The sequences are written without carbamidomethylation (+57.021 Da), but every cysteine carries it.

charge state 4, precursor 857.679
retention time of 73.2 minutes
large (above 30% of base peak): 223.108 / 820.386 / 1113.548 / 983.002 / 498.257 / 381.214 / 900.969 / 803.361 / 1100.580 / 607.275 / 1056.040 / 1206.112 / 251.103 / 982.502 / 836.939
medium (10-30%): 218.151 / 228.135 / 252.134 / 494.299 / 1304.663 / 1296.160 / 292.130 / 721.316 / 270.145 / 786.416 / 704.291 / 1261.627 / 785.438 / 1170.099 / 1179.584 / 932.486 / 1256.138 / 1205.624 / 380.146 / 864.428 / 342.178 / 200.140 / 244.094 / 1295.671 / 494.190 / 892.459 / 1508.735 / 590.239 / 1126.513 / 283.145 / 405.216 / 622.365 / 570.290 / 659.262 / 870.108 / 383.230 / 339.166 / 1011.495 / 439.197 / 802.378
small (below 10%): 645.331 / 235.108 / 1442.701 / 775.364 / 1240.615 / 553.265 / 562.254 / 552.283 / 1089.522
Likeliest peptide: SYENLNVPTALDFYQTSLRDPAFYQLYAK
Confidence: almost certain, 99%
Molecular formula: C159H231N37O48 | Calculated mass: 3426.6772 Da | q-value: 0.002 | From protein: Arylphorin-like (LOC113516215, A0ABM3N0F0) | Protein's organism: Galleria mellonella | Measured neutral mass: 3426.687 Da
Assignments: y2-H2O = 200.140, y2 = 218.151, a2 = 223.108, int(NL) = 228.135, int(YA) = 235.108, int(EN) = 244.094, b2 = 251.103, int(PTA-H2O) = 252.134, int(PTA) = 270.145, int(YQ) = 292.130, int(NLN) = 342.178, b3 = 380.146, y3 = 381.214, int(PTAL) = 383.230, int(YQL) = 405.216, int(FYQ) = 439.197, b4 = 494.190, y4 = 494.299, int(PTALD) = 498.257, int(FYQL) = 552.283, b5 = 607.275, b6-NH3 = 704.291, b6 = 721.316, y13^2+ = 786.416, b7-H2O = 802.378, b7-NH3 = 803.361, b7 = 820.386, y14^2+ = 836.939, y22^3+ = 870.108, y15-NH3^2+ = 892.459, y15^2+ = 900.969, y7 = 932.486, y16^2+ = 982.502, y16^2+ 13C = 983.002, y17^2+ = 1056.040, b10 = 1089.522, y9 = 1100.580, y18^2+ = 1113.548, y19^2+ = 1170.099, y21^2+ = 1256.138, y22^2+ = 1304.663

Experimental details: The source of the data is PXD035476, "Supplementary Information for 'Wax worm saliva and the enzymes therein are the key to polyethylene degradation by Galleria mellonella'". Sample: Galleria mellonella. Sample details: material: saliva; time: larva; medium: beeswax. For digestion, trypsin was used. The mass spectrometer was Q Exactive HF.